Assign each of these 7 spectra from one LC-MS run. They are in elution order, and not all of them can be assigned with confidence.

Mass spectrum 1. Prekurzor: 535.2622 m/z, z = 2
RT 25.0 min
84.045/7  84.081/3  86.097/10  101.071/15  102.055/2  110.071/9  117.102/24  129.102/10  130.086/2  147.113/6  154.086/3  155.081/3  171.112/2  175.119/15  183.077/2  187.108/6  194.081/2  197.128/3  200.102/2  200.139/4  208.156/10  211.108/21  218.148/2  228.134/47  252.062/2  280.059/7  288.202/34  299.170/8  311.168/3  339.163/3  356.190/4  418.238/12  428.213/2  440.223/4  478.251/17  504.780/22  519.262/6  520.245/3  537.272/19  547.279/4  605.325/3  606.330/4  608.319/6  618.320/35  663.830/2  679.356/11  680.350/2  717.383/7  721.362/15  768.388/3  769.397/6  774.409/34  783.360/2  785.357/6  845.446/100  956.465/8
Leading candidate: unidentified
Observed mass: 1068.510 Da

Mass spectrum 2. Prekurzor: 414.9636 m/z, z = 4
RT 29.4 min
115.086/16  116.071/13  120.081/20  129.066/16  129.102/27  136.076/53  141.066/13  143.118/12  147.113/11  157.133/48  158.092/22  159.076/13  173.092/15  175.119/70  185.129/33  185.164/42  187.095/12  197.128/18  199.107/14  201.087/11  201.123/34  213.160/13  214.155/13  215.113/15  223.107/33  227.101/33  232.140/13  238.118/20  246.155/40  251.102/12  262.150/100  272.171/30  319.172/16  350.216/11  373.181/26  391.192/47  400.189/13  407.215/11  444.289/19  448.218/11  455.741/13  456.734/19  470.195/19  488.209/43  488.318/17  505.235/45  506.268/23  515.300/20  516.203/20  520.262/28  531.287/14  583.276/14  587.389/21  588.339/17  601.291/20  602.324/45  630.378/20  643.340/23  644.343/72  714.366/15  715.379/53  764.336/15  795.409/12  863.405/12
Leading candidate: no confident match
Observed mass: 1655.825 Da

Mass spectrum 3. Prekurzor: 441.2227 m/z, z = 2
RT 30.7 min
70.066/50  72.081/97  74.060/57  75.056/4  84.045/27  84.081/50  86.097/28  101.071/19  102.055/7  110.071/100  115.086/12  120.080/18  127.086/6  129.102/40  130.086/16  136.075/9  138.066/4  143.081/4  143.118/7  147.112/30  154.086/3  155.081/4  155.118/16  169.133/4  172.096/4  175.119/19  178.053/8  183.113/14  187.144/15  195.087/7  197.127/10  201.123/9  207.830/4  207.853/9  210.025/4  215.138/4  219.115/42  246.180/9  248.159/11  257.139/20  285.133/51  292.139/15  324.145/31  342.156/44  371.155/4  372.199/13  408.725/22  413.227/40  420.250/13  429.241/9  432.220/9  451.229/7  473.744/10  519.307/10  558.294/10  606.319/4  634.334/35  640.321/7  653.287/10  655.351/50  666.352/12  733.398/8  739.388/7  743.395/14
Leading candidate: no reliable match
Observed mass: 880.431 Da

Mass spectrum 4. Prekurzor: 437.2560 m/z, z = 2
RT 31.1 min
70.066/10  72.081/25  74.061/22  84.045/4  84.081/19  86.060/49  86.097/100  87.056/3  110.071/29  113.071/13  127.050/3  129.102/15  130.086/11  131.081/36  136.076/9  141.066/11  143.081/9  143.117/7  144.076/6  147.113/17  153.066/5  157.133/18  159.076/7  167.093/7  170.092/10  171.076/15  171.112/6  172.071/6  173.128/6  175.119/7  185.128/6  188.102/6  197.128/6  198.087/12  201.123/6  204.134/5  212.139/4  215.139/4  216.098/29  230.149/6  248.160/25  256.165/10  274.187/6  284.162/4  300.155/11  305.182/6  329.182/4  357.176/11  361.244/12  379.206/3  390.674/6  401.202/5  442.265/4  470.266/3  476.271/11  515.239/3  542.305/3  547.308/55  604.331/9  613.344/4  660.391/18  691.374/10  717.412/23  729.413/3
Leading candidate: unidentified
Observed mass: 872.497 Da

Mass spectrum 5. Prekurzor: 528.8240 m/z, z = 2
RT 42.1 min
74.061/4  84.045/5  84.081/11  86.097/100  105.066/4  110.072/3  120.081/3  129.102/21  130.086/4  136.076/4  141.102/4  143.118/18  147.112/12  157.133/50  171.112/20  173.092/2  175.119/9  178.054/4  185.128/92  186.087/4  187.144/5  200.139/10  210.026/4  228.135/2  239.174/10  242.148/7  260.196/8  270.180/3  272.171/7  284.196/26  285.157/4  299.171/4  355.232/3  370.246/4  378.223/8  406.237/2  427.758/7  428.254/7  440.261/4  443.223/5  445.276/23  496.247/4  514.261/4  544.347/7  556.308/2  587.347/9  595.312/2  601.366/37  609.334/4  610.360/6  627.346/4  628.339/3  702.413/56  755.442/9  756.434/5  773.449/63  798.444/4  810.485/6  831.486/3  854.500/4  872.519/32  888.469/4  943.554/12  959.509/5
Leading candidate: none found
Observed mass: 1055.633 Da

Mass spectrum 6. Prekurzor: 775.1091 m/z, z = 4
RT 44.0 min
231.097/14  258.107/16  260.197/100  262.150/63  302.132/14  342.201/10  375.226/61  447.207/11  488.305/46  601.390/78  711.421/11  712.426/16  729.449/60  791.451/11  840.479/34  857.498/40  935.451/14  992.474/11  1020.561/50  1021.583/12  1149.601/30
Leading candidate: none found
Observed mass: 3096.407 Da

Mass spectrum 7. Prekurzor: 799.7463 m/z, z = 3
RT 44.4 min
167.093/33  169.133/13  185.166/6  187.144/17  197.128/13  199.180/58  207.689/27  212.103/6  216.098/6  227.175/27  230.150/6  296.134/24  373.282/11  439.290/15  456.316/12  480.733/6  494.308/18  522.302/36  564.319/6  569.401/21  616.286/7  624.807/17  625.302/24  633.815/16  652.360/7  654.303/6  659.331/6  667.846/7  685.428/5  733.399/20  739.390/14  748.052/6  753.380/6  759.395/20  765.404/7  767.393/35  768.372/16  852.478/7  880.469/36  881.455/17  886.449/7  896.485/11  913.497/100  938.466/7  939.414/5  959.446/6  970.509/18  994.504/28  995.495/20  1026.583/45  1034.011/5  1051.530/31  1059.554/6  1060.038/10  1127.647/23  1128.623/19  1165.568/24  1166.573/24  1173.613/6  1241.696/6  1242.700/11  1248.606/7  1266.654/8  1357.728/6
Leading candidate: no confident match
Observed mass: 2396.217 Da

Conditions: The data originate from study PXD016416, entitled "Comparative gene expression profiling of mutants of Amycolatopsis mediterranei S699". The material is from Amycolatopsis mediterranei S699. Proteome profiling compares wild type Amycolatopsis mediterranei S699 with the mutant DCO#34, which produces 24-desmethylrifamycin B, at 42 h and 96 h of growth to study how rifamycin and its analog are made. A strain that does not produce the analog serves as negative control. Sample conditions: material: cells. Proteolytic enzyme: trypsin. Instrument used: Q Exactive.